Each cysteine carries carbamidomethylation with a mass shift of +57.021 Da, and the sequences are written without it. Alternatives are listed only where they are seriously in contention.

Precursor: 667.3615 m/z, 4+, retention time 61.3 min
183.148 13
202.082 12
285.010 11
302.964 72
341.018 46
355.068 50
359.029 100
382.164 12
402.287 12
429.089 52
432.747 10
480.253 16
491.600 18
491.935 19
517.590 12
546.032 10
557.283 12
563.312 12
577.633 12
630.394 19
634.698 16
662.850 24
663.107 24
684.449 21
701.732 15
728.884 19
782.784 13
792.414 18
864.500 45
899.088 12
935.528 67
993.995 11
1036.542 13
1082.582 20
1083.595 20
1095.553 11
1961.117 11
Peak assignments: 402.29 is y3, 630.39 is y5, 864.50 is y7, 432.75 is y7^2+, 935.53 is y8, 1082.58 is y9, 662.85 is precursor-H2O^4+, 663.11 is precursor-NH3^4+, 1083.60 is y9 iso1
Sequences that fit:
* TQEREQIMVLNNKFASFIDKVR [0.60]
* other [0.40]
Observed mass: 2665.417 Da

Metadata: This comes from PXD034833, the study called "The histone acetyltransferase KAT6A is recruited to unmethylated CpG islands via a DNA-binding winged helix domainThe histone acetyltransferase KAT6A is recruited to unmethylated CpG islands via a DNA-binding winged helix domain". The sample analysed here came from Homo sapiens. Sample conditions: strain: HEK293; material: cells; extract: FLAG immunoprecipitation. The protease here was trypsin. Instrument and fragmentation method: Q Exactive HF, HCD.